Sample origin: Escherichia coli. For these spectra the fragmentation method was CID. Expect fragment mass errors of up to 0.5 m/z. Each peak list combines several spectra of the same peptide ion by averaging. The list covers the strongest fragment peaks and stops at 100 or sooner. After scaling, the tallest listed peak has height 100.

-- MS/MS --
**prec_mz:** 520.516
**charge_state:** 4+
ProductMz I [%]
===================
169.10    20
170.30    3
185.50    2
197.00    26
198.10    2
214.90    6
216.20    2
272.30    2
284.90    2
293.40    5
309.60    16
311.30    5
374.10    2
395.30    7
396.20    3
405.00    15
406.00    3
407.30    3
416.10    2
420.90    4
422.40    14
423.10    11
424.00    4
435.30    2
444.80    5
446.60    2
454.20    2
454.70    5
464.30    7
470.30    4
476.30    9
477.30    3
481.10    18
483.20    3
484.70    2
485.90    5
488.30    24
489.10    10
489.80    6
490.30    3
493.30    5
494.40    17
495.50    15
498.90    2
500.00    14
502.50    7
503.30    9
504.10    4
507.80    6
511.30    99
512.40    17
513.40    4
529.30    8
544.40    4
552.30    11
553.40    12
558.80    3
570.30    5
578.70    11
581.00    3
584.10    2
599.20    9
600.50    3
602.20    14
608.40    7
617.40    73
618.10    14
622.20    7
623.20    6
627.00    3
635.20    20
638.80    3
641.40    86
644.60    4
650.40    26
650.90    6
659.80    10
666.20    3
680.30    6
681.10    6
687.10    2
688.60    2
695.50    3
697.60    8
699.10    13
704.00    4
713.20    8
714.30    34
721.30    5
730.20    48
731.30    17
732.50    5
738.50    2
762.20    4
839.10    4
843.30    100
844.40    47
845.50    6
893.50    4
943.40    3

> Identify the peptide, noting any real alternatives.
  RGADGYLLKDM(ox)EPEDLLK, 95%

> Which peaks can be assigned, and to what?
197.00 b2-17 | 422.40 y7^2+ | 488.30 y4 | 489.10 y4 M+1 | 553.40 y9^2+ | 599.20 y15^3+ or y5-18 | 602.20 b6-18 | 617.40 y5 or y10^2+ | 714.30 y6 | 730.20 y12^2+ | 843.30 y7 | 844.40 y7 M+1

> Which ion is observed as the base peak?
m/z 843.30 represents y7, namely the last 7 residues (EPEDLLK), charge 1+.

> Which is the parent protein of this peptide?
Nitrate/nitrite response regulator protein NarL (narL, P0AF28), residues 101 to 118.

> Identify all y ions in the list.
y4, y6, y7, y9 and y12.